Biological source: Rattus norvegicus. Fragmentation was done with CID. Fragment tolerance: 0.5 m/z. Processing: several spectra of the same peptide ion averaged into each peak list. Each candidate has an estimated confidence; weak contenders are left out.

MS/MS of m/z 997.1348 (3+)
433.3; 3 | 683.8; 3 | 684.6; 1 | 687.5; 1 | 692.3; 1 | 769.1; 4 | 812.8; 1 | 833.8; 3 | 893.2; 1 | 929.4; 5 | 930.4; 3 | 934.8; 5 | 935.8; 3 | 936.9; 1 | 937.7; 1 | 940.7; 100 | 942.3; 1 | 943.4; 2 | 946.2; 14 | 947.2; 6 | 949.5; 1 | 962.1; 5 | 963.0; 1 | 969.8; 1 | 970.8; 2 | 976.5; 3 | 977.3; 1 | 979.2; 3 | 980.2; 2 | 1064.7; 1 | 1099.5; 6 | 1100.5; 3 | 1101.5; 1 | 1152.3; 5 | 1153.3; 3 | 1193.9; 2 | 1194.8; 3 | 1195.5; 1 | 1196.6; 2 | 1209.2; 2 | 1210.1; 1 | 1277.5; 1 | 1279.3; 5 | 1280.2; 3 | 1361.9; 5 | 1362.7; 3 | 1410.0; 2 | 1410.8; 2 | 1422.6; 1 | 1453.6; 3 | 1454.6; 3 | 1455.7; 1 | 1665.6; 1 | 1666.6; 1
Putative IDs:
1. GLPPAHNPWEPKPDWAC[+57.0215]SGSLGSDTGQK (99%)
Modified residues: carbamidomethylation on C17; Molecular formula: C131H193N37O42S; Theoretical neutral mass: 2988.3825 Da; Share of listed intensity explained: 65%
Fragment matches:
433.3: y4
769.1: b14(2+)
833.8: y16(2+)
940.7: y26(3+)
946.2: y18(2+)
1099.5: b10
1100.5: b10 13C
1152.3: y21(2+)
1279.3: b24(2+)
1361.9: y25(2+)
1410.0: y26(2+)
1453.6: y14
1454.6: y14 13C